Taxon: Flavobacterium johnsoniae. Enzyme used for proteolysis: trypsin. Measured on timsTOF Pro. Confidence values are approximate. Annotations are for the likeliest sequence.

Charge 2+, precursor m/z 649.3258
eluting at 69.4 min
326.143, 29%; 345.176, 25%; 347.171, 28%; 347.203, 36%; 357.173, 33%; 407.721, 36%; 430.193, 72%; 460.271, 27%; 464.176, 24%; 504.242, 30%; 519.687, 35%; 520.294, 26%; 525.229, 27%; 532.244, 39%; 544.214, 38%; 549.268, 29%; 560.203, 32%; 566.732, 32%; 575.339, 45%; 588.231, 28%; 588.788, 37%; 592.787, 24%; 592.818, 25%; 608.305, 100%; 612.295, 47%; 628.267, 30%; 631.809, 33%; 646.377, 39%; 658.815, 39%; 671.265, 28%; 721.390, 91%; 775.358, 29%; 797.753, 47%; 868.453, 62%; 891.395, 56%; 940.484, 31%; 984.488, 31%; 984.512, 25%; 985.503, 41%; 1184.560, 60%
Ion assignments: int. QAF 347.171, b4 430.193, int. SNDF 464.176, y9^2 549.268, y10^2 592.787, y5 608.305, y6 721.390, y7 868.453, y10 1184.560
Call: ISNDFLDQAFK (confidence 99%)
Mods: none
Share of listed intensity explained: 32%
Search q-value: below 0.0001
From protein: Glycosyl transferase-like protein (Fjoh_0298, A5FN86)
Observed mass: 1296.637 Da
Residues whose order the peaks leave open: N3-D4, D7-K11